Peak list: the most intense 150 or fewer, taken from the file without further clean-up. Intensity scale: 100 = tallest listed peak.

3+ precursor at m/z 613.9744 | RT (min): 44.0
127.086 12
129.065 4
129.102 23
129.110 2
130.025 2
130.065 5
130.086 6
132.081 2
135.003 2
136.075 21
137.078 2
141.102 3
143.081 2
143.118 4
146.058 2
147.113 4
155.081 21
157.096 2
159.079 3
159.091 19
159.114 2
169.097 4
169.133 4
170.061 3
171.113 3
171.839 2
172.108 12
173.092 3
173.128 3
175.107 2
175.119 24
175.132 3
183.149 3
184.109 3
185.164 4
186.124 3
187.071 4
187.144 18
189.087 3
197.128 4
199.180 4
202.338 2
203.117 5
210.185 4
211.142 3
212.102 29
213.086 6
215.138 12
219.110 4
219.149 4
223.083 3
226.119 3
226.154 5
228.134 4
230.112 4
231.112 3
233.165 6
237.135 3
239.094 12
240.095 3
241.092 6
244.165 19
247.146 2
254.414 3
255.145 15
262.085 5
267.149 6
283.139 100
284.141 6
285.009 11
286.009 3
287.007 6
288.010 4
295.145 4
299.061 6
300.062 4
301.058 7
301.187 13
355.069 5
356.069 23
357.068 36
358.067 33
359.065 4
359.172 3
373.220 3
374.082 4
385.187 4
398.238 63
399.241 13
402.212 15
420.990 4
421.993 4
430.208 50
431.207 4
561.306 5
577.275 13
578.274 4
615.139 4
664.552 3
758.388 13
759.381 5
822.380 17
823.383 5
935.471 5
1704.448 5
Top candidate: (+26)-AGQFFVGATLNM(ox)YPGPK
Certainty: 90%
Mods: an acetaldehyde adduct on the N-terminus and oxidation on M12 | Calculated monoisotopic mass: 1838.9025 Da | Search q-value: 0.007 | Measured neutral mass: 1838.901 Da | Order taken from the database: A1-G2, V6-T9, N11-M12
Annotated peaks: 283.139 = b3; 398.238 = y4; 430.208 = b4; 212.102 = internal-GAT-H2O; 129.102 = y1-H2O; 155.081 = b2; 136.075 = imm. Y; 244.165 = y2; 187.144 = internal-TL-CO; 822.380 = y7; 402.212 = a4; 255.145 = a3; 301.187 = y3; 399.241 = y4 isotope; 577.275 = b5; 215.138 = internal-TL; 127.086 = a2; 284.141 = b3 isotope; 267.149 = internal-FF-CO; 130.086 = y1-NH3; 226.154 = y2-H2O; 262.085 = internal-NM(ox); 823.383 = y7 isotope; 561.306 = y5; 935.471 = y8; 197.128 = internal-TL-H2O; 230.112 = internal-GAT; 129.065 = internal-GA; 295.145 = internal-FF; 228.134 = internal-LN; 431.207 = b4 isotope; 578.274 = b5 isotope; 219.149 = internal-FV-CO; 147.113 = y1; 173.092 = internal-AT; 247.146 = internal-FV; 157.096 = internal-VG; 137.078 = imm. Y isotope

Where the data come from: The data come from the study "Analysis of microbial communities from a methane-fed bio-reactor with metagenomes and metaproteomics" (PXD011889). Microbial communities from a methane-fed bioreactor using selenate as the electron acceptor were studied to link community members to methane oxidation and selenate reduction. Metagenomes from biological replicates served as the protein database for metaproteomic detection of expressed proteins. Urea lysis with sonication, reduction/alkylation, two-step trypsin digestion, high-pH reverse-phase fractionation pooled into four fractions; nanoLC (EASY-nLC 1000) C18 gradient, NSI, Q Exactive Plus data-dependent MS/MS (top 20). Proteins were proteolysed with trypsin. Which instrument and fragmentation? Q Exactive Plus and HCD.